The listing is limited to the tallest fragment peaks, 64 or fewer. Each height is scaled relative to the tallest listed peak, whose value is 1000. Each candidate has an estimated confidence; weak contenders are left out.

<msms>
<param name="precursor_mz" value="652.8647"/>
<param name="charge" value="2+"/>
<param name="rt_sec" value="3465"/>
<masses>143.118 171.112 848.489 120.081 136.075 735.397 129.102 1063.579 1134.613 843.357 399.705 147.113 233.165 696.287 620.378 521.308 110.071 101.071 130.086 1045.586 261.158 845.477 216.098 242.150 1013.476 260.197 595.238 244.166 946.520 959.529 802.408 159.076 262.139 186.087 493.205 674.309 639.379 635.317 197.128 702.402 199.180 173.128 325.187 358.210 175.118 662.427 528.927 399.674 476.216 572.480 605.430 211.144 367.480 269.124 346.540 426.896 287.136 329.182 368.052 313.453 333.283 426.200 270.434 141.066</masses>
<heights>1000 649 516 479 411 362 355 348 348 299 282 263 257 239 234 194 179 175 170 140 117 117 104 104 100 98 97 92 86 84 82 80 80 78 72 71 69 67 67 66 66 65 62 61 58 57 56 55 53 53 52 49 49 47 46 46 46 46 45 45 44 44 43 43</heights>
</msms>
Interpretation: AVASQLDVNFLK
Chance of being right: 0.99
Modified residues: none | Formula: C59H97N15O18 | Monoisotopic mass: 1303.7136 Da | Error: +1.0 ppm | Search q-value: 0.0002 | Observed mass: 1303.715 Da | Order not shown by the fragments: A1-V2, N9-F10
Peak assignments: a(2)+ at 143.12, b(2)+ at 171.11, y(7)+ at 848.49, F immonium at 120.08, y(6)+ at 735.40, y(1)-H2O+ at 129.10, y(9)+ at 1063.58, y(10)+ at 1134.61, y(1)+ at 147.11, internal FL-CO at 233.17, y(5)+ at 620.38, y(4)+ at 521.31, Q immonium at 101.07, y(1)-NH3+ at 130.09, internal FL at 261.16, internal SQ at 216.10, b(3)+ at 242.15, y(2)+ at 260.20, y(8)-NH3+ at 959.53, internal AS at 159.08, internal DVNF at 476.22, internal ASQ-H2O at 269.12, internal ASQ at 287.14, b(4)+ at 329.18, internal AS-H2O at 141.07

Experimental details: In terms of species, the sample is from Schistosoma mansoni. The sample: material: esophageal fragment of adult worm; time: adult, 45 days after mouse infection. Cleaved with trypsin. Note that the instrument was Q Exactive HF.